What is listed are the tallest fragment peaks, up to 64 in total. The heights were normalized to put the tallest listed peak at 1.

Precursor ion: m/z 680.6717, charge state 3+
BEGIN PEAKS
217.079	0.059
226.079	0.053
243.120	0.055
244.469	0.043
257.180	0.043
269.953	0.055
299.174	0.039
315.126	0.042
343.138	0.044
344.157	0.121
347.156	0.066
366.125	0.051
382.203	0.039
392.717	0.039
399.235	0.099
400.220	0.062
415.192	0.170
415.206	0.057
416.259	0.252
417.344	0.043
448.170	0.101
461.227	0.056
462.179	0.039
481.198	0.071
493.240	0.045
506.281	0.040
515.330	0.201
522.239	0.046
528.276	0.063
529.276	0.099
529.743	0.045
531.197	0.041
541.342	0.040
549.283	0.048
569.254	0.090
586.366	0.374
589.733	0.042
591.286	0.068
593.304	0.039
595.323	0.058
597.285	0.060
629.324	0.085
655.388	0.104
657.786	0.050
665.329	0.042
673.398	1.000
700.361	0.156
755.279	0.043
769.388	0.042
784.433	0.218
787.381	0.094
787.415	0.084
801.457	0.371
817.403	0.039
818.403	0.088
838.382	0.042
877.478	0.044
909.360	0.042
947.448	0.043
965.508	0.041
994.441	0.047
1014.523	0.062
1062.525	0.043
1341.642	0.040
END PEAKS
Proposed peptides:
1. TQNAITASSSDYQSAVAAVR [99%]
Elemental formula: C84H138N26O33
Theoretical neutral mass: 2038.9920 Da
Share of listed intensity explained: 59%
Cleavages seen: 10 of 19
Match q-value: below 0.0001
Labelled peaks: 416.259 [y4], 515.330 [y5], 586.366 [y6], 673.398 [y7], 801.457 [y8], 344.157 [b3], 415.192 [b4], 528.276 [b5], 629.324 [b6], 700.361 [b7], 399.235 [y4-17], 655.388 [y7-18], 784.433 [y8-17], 392.717 [y8-17^2+], 1062.525 [y10-17], 769.388 [b8-18], 347.156 [int(TASS)], 400.220 [int(NAIT)]

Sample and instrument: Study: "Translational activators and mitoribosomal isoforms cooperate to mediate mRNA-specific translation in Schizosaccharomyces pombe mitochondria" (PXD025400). The sample was obtained from Schizosaccharomyces pombe 927. Conditions of this sample: material: mitochondria; extract: anti-cMyc immunoprecipitate. Protein cleavage by trypsin. MS used: timsTOF Pro.